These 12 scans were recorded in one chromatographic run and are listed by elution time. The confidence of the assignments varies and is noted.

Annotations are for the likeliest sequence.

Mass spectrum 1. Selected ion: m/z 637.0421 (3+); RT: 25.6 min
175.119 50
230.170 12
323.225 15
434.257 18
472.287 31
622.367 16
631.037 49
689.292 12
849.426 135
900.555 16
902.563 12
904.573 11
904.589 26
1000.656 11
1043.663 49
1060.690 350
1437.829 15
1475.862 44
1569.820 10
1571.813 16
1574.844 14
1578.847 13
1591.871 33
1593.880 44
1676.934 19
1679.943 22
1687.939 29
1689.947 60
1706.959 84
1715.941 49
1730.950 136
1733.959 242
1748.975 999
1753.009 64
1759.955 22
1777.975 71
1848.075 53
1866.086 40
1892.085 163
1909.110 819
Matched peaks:
175.119: y1 +R
472.287: y4 +PTV
1060.690: y6 +K(+304.21)R
1475.862: y11
434.257: b1 +(+304.21)-E
849.426: b6
1437.829: b8 +K(+304.21)R
1043.663: y6-NH3
631.037: parent-H2O+++
1909.110: parent
Possible sequences:
#1 (+304.21)-ESAAADK(+304.21)RPTVR (low, 60%)
#2 anything else (low, 40%)
Precursor neutral mass: 1908.104 Da

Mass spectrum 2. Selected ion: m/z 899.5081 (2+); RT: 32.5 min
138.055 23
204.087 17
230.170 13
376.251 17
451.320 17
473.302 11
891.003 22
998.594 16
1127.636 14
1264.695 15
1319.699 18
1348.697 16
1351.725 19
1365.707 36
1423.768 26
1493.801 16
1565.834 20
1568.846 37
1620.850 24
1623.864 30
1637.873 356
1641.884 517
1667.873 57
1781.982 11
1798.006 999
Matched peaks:
451.320: y1 +K(+304.21)
1127.636: y8
1264.695: y9 +H
1351.725: y10 +S
376.251: b1 +(+304.21)-A
1798.006: parent
Possible sequences:
#1 (+304.21)-AASHEQAAAALK(+304.21) with a sodium ion in place of a proton (+21.982 Da) (unlocalised) (low, 40%)
#2 anything else (low, 60%)
Precursor neutral mass: 1797.002 Da

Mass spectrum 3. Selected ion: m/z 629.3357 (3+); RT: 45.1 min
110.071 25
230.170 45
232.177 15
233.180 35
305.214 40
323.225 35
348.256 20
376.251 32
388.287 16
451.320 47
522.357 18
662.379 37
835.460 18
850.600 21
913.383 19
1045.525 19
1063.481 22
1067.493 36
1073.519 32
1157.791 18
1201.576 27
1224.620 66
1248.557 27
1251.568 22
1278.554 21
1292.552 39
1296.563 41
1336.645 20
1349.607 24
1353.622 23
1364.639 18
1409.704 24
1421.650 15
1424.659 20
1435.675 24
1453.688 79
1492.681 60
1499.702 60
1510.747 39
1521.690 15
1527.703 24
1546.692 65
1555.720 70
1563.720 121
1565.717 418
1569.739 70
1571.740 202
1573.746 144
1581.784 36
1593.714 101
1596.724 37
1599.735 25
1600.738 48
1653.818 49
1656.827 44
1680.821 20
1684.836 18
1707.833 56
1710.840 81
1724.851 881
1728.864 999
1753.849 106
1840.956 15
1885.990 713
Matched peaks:
451.320: y1 +K(+304.21)
522.357: y2 +A
1224.620: y7
1409.704: y9 +GQ
1510.747: y10 +T
376.251: b1 +(+304.21)-A
662.379: b4 +TGQ
1073.519: b7 +PYE(+21.98)
1201.576: b8 +Q
1364.639: b9 +Y
1435.675: b10 +A
348.256: a1
1045.525: a7
1336.645: a9
1885.990: parent
305.214: intact tag
Possible sequences:
#1 (+304.21)-ATGQPYEQYAK(+304.21), carrying a sodium ion in place of a proton (+21.982 Da) at an undetermined site (low, 40%)
#2 anything else (low, 60%)
Precursor neutral mass: 1884.985 Da

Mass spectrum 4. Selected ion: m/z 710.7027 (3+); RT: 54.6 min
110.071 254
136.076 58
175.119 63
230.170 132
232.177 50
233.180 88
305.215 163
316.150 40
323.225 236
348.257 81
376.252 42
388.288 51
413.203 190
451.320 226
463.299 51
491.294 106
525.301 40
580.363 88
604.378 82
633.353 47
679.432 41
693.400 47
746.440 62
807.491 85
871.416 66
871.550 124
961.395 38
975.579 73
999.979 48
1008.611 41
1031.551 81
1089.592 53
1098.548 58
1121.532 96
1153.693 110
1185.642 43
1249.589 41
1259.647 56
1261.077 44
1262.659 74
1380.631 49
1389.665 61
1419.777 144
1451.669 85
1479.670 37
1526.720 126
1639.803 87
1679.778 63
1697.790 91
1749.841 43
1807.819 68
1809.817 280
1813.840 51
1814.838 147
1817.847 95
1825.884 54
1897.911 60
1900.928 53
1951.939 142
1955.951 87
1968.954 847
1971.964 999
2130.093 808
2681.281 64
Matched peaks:
451.320: y1 +K(+304.21)
580.363: y2 +E
679.432: y3 +V
1389.665: y9
1526.720: y10 +H
1639.803: y11 +L
491.294: b1 +(+304.21)-W
604.378: b2 +L
1121.532: b6
1249.589: b7 +Q
1380.631: b8 +M
1451.669: b9 +A
1679.778: b11 +VE
463.299: a1
2130.093: parent
110.071: imm(H)
305.215: intact tag
Possible sequences:
#1 (+304.21)-WLHNEDQMAVEK(+304.21) and a sodium ion in place of a proton (+21.982 Da), position not fixed by the fragments (fairly high, 90%)
Precursor neutral mass: 2129.086 Da

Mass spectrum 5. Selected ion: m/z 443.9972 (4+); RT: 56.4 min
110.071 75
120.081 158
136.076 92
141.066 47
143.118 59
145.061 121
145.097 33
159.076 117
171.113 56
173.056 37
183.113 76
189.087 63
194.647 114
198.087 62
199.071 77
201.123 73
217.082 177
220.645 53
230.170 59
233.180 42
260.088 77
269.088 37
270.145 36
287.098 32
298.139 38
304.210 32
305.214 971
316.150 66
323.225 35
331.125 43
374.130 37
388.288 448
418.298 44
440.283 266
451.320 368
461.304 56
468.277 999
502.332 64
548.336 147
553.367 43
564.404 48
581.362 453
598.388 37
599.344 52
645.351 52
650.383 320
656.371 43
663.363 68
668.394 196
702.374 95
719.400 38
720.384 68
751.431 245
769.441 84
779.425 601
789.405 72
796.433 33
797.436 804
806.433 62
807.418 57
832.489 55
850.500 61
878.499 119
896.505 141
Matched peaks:
451.320: y1 +K(+304.21)
719.400: y4 +GD(-18.01)N
806.433: y5 +S
468.277: b1 +(+304.21)-Y
581.362: b2 +L
668.394: b3 +S
797.436: b4 +E
896.505: b5 +V
548.336: y2-NH3
645.351: y3-NH3
702.374: y4-NH3
789.405: y5-NH3
650.383: b3-H2O
779.425: b4-H2O
878.499: b5-H2O
440.283: a1
553.367: a2
769.441: a4
141.066: int AS-H2O
143.118: int VA-CO
145.061: int SG
159.076: int AS
171.113: int VA
183.113: int LS-H2O
189.087: int SE-CO
199.071: int SE-H2O
201.123: int LS
217.082: int SE
269.088: int GD(-18.01)N
298.139: int SEV-H2O
316.150: int SEV
136.076: imm(Y)
305.214: intact tag
Possible sequences:
#1 (+304.21)-YLSEVASGD(-18.01)NK(+304.21) (low, 45%)
#2 (+304.21)-YLSEVAS(-18.01)GDNK(+304.21) (low, 40%)
#3 anything else (very low, 15%)
Precursor neutral mass: 1771.960 Da

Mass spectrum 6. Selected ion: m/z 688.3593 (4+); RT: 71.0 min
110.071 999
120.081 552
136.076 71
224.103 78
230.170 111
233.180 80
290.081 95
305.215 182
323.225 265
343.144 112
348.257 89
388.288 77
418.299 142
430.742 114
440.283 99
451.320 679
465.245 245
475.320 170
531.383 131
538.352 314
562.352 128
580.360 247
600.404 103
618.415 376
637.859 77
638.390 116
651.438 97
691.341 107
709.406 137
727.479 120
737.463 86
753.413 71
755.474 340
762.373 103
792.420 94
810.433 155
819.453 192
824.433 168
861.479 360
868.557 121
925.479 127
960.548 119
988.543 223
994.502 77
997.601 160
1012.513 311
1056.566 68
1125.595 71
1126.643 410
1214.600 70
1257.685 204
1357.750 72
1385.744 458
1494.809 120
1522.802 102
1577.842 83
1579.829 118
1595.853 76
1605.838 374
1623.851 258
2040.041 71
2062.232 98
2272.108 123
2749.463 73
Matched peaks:
451.320: y1 +K(+304.21)
580.360: y2 +E
709.406: y3 +E
824.433: y4 +D
925.479: y5 +T
1012.513: y6 +S
1125.595: y7 +I
418.299: b1 +(+304.21)-L
531.383: b2 +L
618.415: b3 +S
755.474: b4 +H
868.557: b5 +L
997.601: b6 +E
1126.643: b7 +E
1257.685: b8 +M
1385.744: b9 +Q
1522.802: b10 +H
1623.851: b11 +T
2040.041: b15
562.352: y2-H2O
994.502: y6-H2O
600.404: b3-H2O
737.463: b4-H2O
1605.838: b11-H2O
727.479: a4
1357.750: a9
1494.809: a10
1595.853: a11
110.071: imm(H)
305.215: intact tag
Possible sequences:
#1 (+304.21)-LLSHLEEMQHTISTDEEK(+304.21) with an M+2 precursor (fairly high, 90%)
Calculated monoisotopic mass: 2747.4297 Da; Precursor neutral mass: 2749.408 Da (M+2 peak); Order not fixed by the main ion series: none

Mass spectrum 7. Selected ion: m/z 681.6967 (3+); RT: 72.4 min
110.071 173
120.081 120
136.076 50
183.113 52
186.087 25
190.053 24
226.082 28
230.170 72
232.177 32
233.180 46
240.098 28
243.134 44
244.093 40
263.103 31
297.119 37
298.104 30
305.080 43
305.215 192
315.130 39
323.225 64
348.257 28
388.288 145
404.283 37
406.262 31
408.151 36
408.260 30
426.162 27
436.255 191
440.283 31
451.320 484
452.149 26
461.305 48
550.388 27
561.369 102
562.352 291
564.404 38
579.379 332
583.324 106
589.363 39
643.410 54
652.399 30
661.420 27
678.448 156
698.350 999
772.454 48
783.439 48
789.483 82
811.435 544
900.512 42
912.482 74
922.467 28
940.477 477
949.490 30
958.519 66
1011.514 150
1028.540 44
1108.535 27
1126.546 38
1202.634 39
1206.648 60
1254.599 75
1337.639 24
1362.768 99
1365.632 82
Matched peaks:
451.320: y1 +K(+304.21)
579.379: y2 +Q
678.448: y3 +V
789.483: y4 +Q(-17.03)
436.255: b1 +(+304.21)-M
583.324: b2 +F
698.350: b3 +D
811.435: b4 +L
940.477: b5 +E
1011.514: b6 +A
1254.599: b8 +NE
1365.632: b9 +Q(-17.03)
561.369: y2-H2O
562.352: y2-NH3
661.420: y3-NH3
772.454: y4-NH3
900.512: y5-H2O
922.467: b5-H2O
1108.535: b7-NH3
408.260: a1
783.439: a4
912.482: a5
1337.639: a9
186.087: int AN
226.082: int NE-H2O
243.134: int LE
244.093: int NE
263.103: int FD
297.119: int EAN-H2O
315.130: int EAN
426.162: int ANEQ(-17.03)
120.081: imm(F)
305.215: intact tag
Possible sequences:
#1 (+304.21)-MFDLEANEQ(-17.03)VQK(+304.21) (fairly high, 90%)
Calculated monoisotopic mass: 2042.0640 Da; Precursor error: +2.1 ppm; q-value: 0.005; Precursor neutral mass: 2042.068 Da; Order not fixed by the main ion series: N7-E8

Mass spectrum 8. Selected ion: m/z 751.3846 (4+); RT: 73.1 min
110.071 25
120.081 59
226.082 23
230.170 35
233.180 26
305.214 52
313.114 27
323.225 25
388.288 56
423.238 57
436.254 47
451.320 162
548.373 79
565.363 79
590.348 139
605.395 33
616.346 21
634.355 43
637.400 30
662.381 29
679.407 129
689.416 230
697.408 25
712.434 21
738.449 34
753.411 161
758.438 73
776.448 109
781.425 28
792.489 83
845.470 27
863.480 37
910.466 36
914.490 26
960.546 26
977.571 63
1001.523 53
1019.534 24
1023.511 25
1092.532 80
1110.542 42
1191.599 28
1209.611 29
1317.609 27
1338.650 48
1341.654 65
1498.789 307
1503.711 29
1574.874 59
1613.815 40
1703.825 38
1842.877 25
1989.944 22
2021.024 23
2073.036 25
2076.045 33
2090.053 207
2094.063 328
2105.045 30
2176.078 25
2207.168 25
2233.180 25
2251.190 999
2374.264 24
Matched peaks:
451.320: y1 +K(+304.21)
565.363: y2 +N
679.407: y3 +N
792.489: y4 +L
977.571: y6 +GQ
590.348: b3 +(+304.21)-N(+0.98)GL
689.416: b4 +V
776.448: b5 +S
863.480: b6 +S
1023.511: b7 +C(+57.02)
1110.542: b8 +S
1209.611: b9 +V
662.381: y3-NH3
960.546: y6-NH3
758.438: b5-H2O
845.470: b6-H2O
1092.532: b8-H2O
1191.599: b9-H2O
305.214: intact tag
Possible sequences:
#1 (+304.21)-N(+0.98)GLVSSC(+57.02)SVIGMTNDNAGQLNNK(+304.21) (fairly high, 95%)
Calculated monoisotopic mass: 3001.5094 Da; Precursor error: -0.0 ppm; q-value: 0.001; Precursor neutral mass: 3001.509 Da; Order not fixed by the main ion series: N1-L3, I10-A17, G18-Q19

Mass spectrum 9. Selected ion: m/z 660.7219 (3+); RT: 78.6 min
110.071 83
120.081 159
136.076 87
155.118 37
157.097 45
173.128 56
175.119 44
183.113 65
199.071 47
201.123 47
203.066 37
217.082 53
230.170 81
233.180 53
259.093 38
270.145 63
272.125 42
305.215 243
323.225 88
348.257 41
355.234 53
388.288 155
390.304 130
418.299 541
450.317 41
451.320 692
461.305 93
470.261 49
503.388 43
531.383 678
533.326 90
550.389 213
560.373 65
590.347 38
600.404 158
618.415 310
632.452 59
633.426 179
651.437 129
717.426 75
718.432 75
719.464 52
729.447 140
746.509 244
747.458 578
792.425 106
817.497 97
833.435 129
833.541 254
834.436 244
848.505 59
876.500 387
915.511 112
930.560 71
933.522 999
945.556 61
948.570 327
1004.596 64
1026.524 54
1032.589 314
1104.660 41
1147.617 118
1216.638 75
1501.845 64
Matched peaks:
451.320: y1 +K(+304.21)
550.389: y2 +V
633.426: y3 +T(-18.01)
746.509: y4 +L
833.541: y5 +S
948.570: y6 +D
1104.660: y8 +GV
418.299: b1 +(+304.21)-L
531.383: b2 +I
618.415: b3 +S
747.458: b4 +E
876.500: b5 +E
933.522: b6 +G
1032.589: b7 +V
1147.617: b8 +D
930.560: y6-H2O
600.404: b3-H2O
729.447: b4-H2O
915.511: b6-H2O
1216.638: b9-H2O
390.304: a1
503.388: a2
719.464: a4
848.505: a5
1004.596: a7
155.118: int T(-18.01)V-CO
157.097: int GV
173.128: int IS-CO
183.113: int T(-18.01)V
199.071: int SE-H2O
201.123: int IS
203.066: int DS
217.082: int SE
259.093: int EE
272.125: int GVD
305.215: intact tag
Possible sequences:
#1 (+304.21)-LISEEGVDSLT(-18.01)VK(+304.21) (medium, 65%)
#2 (+304.21)-LISEEGVDS(-18.01)LTVK(+304.21) (very low, 20%)
#3 anything else (very low, 15%)
Precursor neutral mass: 1979.144 Da

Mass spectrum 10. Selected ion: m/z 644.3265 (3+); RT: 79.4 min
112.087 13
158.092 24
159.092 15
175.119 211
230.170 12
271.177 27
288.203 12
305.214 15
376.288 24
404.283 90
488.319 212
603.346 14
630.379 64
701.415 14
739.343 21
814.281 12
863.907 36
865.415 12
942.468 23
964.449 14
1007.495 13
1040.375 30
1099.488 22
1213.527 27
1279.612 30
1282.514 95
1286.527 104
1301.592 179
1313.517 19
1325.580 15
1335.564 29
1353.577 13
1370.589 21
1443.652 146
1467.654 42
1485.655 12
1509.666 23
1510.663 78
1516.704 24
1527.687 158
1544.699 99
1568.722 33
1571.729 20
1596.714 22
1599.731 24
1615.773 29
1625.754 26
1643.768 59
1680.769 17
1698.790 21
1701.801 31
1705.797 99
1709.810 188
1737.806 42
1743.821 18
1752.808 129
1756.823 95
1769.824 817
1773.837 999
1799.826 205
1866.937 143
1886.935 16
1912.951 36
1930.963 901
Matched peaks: none
Possible sequences: not identified
Precursor neutral mass: 1929.958 Da

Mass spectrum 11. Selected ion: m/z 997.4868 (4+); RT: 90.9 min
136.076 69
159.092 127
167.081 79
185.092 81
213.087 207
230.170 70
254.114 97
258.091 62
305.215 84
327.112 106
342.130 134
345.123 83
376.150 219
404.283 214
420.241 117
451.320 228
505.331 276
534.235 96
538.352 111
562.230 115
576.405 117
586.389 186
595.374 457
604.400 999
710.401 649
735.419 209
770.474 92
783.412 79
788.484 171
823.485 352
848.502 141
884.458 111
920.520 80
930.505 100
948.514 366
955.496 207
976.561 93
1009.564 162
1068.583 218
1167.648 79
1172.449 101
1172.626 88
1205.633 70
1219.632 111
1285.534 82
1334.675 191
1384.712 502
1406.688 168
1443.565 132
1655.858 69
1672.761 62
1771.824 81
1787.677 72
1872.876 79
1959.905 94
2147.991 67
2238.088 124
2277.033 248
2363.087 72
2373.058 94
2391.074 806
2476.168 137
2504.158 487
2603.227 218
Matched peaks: none
Possible sequences: unknown
Precursor neutral mass: 3985.918 Da

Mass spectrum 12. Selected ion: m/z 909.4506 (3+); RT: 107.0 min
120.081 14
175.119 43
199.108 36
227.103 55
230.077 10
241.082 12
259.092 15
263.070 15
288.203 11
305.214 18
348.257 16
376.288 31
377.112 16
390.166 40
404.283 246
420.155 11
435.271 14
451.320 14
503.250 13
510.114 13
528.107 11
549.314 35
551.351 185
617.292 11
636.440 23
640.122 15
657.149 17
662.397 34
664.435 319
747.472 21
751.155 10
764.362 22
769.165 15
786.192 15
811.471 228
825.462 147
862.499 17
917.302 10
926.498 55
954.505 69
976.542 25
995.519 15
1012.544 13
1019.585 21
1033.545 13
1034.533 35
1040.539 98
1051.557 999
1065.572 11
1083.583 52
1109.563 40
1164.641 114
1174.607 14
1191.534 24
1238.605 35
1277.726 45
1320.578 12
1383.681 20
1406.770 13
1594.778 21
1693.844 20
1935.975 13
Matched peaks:
175.119: y1 +R
288.203: y2 +I
435.271: y3 +F
549.314: y4 +N
662.397: y5 +L
825.462: y6 +Y
954.505: y7 +E
1051.557: y8 +P
1164.641: y9 +I
1277.726: y10 +L
1406.770: y11 +E
404.283: b1 +(+304.21)-V
551.351: b2 +F
664.435: b3 +I
811.471: b4 +M(+15.99)
926.498: b5 +D
1040.539: b6 +N
1191.534: b7 +C(+47.98)
1320.578: b8 +E
1033.545: y8-H2O
1034.533: y8-NH3
747.472: b4-CH4SO
862.499: b5-CH4SO
976.542: b6-CH4SO
376.288: a1
636.440: a3
1012.544: a6
199.108: int PE-CO
227.103: int PE
230.077: int DN
241.082: int EE-H2O
259.092: int EE
263.070: int M(+15.99)D
377.112: int M(+15.99)DN
390.166: int PEY
503.250: int IPEY
510.114: int DNC(+47.98)E
528.107: int M(+15.99)DNC(+47.98)
617.292: int PEYLN
764.362: int PEYLNF
120.081: imm(F)
305.214: intact tag
Possible sequences:
#1 (+304.21)-VFIM(+15.99)DNC(+47.98)EELIPEYLNFIR (fairly high, 90%)
Calculated monoisotopic mass: 2725.3304 Da; Precursor error: -0.2 ppm; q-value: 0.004; Precursor neutral mass: 2725.330 Da; Order not fixed by the main ion series: none

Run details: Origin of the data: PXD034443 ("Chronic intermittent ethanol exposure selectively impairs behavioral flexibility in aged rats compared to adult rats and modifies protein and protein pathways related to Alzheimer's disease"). Organism of origin: Rattus norvegicus. The sample: material: hippocampus; time: aged (70 weeks old at start); tmt mix: ethanol gavage and water gavage rats; fraction: 1. The digest was prepared with trypsin. MS instrument: Q Exactive HF.